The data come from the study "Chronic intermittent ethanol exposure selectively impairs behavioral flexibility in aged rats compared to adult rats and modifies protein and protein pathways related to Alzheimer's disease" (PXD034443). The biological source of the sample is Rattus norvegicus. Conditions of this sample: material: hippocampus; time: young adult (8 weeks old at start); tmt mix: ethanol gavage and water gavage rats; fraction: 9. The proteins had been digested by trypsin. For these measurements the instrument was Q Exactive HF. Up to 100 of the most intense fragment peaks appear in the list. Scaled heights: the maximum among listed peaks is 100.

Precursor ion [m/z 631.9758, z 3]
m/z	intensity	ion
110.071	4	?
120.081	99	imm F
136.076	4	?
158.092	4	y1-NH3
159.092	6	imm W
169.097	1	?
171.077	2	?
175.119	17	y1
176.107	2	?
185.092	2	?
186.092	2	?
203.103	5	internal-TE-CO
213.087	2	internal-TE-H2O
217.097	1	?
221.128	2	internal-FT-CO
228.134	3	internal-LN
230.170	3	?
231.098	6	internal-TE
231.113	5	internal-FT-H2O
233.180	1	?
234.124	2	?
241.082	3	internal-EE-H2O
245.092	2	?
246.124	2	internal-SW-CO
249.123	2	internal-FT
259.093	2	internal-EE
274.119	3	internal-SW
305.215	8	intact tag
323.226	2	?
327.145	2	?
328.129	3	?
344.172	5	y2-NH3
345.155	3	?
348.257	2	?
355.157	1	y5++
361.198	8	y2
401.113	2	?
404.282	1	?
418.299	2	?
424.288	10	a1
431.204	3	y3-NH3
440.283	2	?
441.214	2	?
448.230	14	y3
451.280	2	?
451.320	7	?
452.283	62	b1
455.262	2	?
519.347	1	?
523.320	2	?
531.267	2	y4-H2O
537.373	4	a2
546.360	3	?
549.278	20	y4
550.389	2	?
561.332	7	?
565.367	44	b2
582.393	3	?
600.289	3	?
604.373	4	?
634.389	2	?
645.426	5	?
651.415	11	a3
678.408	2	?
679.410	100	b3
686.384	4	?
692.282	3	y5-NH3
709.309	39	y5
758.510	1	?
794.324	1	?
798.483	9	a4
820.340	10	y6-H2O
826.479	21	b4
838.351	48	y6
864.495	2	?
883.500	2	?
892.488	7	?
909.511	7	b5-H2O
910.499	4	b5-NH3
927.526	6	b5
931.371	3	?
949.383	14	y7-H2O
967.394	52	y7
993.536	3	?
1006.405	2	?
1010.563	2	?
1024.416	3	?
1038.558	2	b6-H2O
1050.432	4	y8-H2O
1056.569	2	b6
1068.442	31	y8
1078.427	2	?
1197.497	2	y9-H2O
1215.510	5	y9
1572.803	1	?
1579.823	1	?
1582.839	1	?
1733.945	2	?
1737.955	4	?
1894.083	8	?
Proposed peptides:
- [TMTpro]-FLNFTEEC[Carbamidomethyl]TSWR (confident, 99%)
Modified residues: a TMTpro tag on the N-terminus and carbamidomethylation on C8
Elemental formula: C79[13C]7H125N19[15N]2O25S
Error: +0.2 ppm
Explained intensity: 83%
Backbone bonds with an ion: 11 of 11
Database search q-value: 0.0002
Observed mass: 1892.906 Da
Order taken from the database: none